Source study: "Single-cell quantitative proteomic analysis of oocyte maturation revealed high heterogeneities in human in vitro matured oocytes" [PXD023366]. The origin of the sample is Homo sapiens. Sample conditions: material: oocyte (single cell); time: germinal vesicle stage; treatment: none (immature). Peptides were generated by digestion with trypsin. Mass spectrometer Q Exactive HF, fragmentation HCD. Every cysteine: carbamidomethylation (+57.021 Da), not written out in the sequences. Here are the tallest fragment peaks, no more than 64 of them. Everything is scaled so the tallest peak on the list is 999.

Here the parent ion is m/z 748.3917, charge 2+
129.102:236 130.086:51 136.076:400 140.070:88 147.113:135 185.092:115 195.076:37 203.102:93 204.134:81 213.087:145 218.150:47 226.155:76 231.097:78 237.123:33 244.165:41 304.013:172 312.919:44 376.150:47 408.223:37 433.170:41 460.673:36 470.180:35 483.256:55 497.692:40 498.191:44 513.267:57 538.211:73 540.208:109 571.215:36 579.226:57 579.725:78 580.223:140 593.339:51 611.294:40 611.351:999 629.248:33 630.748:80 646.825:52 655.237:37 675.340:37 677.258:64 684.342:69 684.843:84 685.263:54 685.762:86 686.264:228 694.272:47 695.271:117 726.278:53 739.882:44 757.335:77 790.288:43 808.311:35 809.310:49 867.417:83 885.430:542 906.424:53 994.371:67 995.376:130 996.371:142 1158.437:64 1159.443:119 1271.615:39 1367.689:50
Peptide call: KPSEAKEDPPNVGK, 90%
Monoisotopic mass: 1494.7678 Da
Matched intensity: 42%
Cleavages seen: 6 of 13
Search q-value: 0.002
From protein: Histone H1.8 (H1-8, Q8IZA3)
Residues: 159-172
Order not fixed by the main ion series: S3-A5, K6-D8, P9-V12
Peaks accounted for: 147.113 = y1, 204.134 = y2, 611.351 = y6, 1367.689 = y13, 684.342 = y13(2+), 226.155 = b2, 513.267 = b5, 885.430 = b8, 646.825 = b12(2+), 675.340 = b13(2+), 129.102 = y1-H2O, 130.086 = y1-NH3, 483.256 = y9-H2O(2+), 867.417 = b8-H2O, 739.882 = p-NH3(2+), 408.223 = internal-PPNV, 684.843 = y13(2+) iso1